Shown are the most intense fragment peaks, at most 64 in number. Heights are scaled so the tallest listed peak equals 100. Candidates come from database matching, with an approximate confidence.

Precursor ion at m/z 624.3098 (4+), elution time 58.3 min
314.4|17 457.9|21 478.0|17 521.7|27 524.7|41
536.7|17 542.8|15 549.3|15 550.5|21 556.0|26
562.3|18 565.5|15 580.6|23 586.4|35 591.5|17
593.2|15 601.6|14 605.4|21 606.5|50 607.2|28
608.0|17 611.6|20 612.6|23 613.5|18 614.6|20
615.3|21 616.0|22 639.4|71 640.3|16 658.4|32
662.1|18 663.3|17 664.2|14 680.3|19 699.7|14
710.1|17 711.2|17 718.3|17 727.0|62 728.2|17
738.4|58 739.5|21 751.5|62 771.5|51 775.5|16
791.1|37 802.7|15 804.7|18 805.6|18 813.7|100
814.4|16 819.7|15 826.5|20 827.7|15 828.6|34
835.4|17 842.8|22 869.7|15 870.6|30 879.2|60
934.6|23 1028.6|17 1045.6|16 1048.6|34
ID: HQLLGMAYQGLNANNMVYETVK 99%
Modified residues: none; Chemical formula: C109H172N30O33S2; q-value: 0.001; Precursor neutral mass: 2493.210 Da
Ions assigned:
314.4|17 [unassigned] 457.9|21 [b8^2] 478.0|17 [unassigned] 521.7|27 [unassigned] 524.7|41 [unassigned]
536.7|17 [unassigned] 542.8|15 [unassigned] 549.3|15 [b5] 550.5|21 [b10^2] 556.0|26 [unassigned]
562.3|18 [unassigned] 565.5|15 [unassigned] 580.6|23 [unassigned] 586.4|35 [unassigned] 591.5|17 [unassigned]
593.2|15 [unassigned] 601.6|14 [unassigned] 605.4|21 [unassigned] 606.5|50 [unassigned] 607.2|28 [unassigned]
608.0|17 [unassigned] 611.6|20 [unassigned] 612.6|23 [unassigned] 613.5|18 [unassigned] 614.6|20 [unassigned]
615.3|21 [unassigned] 616.0|22 [unassigned] 639.4|71 [y5] 640.3|16 [y5+i] 658.4|32 [unassigned]
662.1|18 [unassigned] 663.3|17 [unassigned] 664.2|14 [unassigned] 680.3|19 [b6] 699.7|14 [b13^2]
710.1|17 [unassigned] 711.2|17 [unassigned] 718.3|17 [unassigned] 727.0|62 [y13^2] 728.2|17 [unassigned]
738.4|58 [y6] 739.5|21 [y6+i] 751.5|62 [b7] 771.5|51 [unassigned] 775.5|16 [unassigned]
791.1|37 [y14^2] 802.7|15 [unassigned] 804.7|18 [unassigned] 805.6|18 [unassigned] 813.7|100 [b15^2]
814.4|16 [unassigned] 819.7|15 [unassigned] 826.5|20 [unassigned] 827.7|15 [unassigned] 828.6|34 [unassigned]
835.4|17 [unassigned] 842.8|22 [unassigned] 869.7|15 [unassigned] 870.6|30 [unassigned] 879.2|60 [b16^2]
934.6|23 [unassigned] 1028.6|17 [unassigned] 1045.6|16 [unassigned] 1048.6|34 [unassigned]

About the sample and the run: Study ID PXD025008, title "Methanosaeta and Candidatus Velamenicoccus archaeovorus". Sample details: run type: fraction series; organism: Methanosaeta and Candidatus Velamenicoccus archaeovorus (enrichment culture); material: cells; medium: methanogenic medium with limonene as carbon source; fraction: gel slice 10. The proteins had been digested by trypsin. Data were collected with CID fragmentation on LTQ Orbitrap Velos. Low-resolution MS/MS; allow 0.5 m/z on fragment masses.